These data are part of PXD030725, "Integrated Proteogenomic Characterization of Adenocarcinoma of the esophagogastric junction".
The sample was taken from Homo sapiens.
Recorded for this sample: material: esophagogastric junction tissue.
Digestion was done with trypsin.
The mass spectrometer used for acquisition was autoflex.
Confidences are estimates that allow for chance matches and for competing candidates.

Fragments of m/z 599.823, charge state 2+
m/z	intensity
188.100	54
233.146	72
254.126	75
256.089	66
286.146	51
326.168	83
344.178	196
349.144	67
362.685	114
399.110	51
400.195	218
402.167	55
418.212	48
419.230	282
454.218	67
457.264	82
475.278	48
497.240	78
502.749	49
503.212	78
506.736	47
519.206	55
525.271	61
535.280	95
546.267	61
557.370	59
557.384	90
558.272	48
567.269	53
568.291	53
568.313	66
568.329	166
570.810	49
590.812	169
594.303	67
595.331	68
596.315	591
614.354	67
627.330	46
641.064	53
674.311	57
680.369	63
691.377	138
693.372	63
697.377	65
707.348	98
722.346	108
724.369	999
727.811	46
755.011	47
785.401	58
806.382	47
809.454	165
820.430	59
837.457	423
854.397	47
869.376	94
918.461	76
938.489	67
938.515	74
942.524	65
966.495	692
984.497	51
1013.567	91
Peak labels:
233.146  y2
475.278  y4
400.195  b3
497.240  b4
596.315  b5
724.369  b6
362.685  b6++
837.457  b7
419.230  b7++
966.495  b8
344.178  y3-H2O
457.264  y4-H2O
254.126  b2-NH3
707.348  b6-NH3
820.430  b7-NH3
525.271  b9-H2O++
568.313  a5
809.454  a7
590.812  parent-H2O++
326.168  internal EPV
Top candidate: NREPVQLETL
Chance of being right: 99%
Not ruled out: nothing close
Modified residues: none
Formula: C51H87N15O18
Intensity explained: 61%
Backbone bonds with an ion: 6 of 9
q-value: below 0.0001
From protein: Small nuclear ribonucleoprotein Sm D1 (SNRPD1, P62314)
Precursor neutral mass: 1197.631 Da